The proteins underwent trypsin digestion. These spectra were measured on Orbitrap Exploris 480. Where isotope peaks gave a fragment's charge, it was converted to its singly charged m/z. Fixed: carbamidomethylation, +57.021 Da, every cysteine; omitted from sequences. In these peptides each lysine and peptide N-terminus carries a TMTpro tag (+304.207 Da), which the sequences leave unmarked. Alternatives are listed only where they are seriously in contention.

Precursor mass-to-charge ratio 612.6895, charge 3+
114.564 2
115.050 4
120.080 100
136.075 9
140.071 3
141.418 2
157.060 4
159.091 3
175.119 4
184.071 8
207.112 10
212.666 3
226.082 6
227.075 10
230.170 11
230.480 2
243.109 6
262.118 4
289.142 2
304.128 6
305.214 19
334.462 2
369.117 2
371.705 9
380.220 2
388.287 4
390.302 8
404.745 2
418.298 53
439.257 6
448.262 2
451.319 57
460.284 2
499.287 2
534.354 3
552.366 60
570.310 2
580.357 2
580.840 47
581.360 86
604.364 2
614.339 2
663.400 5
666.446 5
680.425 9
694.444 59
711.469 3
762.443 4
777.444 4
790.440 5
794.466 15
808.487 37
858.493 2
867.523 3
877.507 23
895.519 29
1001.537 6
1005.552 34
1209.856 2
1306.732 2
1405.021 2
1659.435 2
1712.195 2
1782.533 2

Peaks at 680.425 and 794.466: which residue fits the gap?
Difference 114.041, in line with asparagine (N) (residue mass 114.043).

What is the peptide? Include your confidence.
LYLNSFNQTK (0.99)

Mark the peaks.
120.080 immonium F, 136.075 immonium Y, 243.109 NQ internal, 262.118 FN internal, 305.214 tag ion, 390.302 a1, 418.298 b1, 451.319 y1, 534.354 y2-H2O, 552.366 y2, 581.360 b2, 663.400 y3-NH3, 666.446 a3, 680.425 y3, 694.444 b3, 777.444 y4-NH3, 794.466 y4, 808.487 b4, 867.523 a5, 877.507 b5-H2O, 895.519 b5

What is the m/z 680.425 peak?
m/z 680.425, ion y3, the last 3 residues (QTK), charge 1+.

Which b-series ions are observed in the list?
b1, b2, b3, b4 and b5.